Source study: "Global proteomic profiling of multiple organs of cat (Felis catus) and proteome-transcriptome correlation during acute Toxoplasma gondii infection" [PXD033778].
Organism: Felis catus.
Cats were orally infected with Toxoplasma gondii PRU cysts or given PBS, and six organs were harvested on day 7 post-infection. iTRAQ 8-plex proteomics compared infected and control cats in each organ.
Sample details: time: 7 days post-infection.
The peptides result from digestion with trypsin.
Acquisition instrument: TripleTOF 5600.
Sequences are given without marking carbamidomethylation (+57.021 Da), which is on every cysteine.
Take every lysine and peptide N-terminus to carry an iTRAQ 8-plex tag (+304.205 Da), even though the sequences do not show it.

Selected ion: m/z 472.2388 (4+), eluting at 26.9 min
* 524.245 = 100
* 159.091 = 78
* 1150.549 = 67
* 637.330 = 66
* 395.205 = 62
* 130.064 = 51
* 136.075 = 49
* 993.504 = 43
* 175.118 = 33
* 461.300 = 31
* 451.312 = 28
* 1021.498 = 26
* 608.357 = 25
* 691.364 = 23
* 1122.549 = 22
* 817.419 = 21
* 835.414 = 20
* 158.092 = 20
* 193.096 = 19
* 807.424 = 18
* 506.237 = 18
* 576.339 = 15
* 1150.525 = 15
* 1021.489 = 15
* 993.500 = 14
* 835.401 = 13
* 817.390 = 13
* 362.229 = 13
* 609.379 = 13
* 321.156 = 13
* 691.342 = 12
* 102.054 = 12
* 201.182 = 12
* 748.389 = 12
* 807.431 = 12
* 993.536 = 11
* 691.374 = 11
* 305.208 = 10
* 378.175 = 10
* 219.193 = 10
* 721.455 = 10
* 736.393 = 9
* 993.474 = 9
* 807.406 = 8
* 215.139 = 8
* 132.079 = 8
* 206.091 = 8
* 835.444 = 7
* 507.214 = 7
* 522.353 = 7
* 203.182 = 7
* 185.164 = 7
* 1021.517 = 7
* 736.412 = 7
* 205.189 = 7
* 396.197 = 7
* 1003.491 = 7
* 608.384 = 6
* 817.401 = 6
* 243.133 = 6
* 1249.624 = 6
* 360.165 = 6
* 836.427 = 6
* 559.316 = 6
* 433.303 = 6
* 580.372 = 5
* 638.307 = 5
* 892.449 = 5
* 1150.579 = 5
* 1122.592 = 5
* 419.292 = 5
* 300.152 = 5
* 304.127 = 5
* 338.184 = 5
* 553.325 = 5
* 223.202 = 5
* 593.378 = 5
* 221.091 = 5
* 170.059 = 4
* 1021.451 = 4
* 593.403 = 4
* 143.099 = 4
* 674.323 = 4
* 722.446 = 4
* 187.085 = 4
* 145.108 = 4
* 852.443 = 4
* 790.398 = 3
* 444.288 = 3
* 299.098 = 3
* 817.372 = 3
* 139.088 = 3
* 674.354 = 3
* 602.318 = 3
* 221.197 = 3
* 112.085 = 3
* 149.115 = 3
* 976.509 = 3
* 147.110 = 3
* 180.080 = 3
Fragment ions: y1 +R (175.118) | y2 +Y (338.184) | y3 +G (395.205) | y4 +E (524.245) | y5 +I (637.330) | y6 +V (736.393) | b2 +RD (576.339) | b3 +D (691.364) | b4 +G (748.389) | b5 +S (835.414) | b6 +W (1021.498) | b7 +E (1150.549) | b8 +V (1249.624) | y1-NH3 (158.092) | y2-NH3 (321.156) | y3-NH3 (378.175) | y4-H2O (506.237) | y4-NH3 (507.214) | b2-NH3 (559.316) | b3-NH3 (674.354) | b5-H2O (817.419) | b6-H2O (1003.491) | a5 (807.424) | a6 (993.504) | a7 (1122.549) | internal GY-CO (193.096) | internal IE-CO (215.139) | internal GY (221.091) | internal IE (243.133) | internal IEG (300.152) | immonium E (102.054) | immonium R-NH3 (112.085) | immonium Y (136.075) | immonium W (159.091)
Peptide call: RDDGSWEVIEGYR - almost certain, 99%
Modified residues: only the fixed ones | Calculated mass: 1884.9273 Da | Intensity explained: 59% | Bonds covered: 11 of 12 | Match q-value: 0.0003 | Organism: Felis catus | Observed mass: 1884.926 Da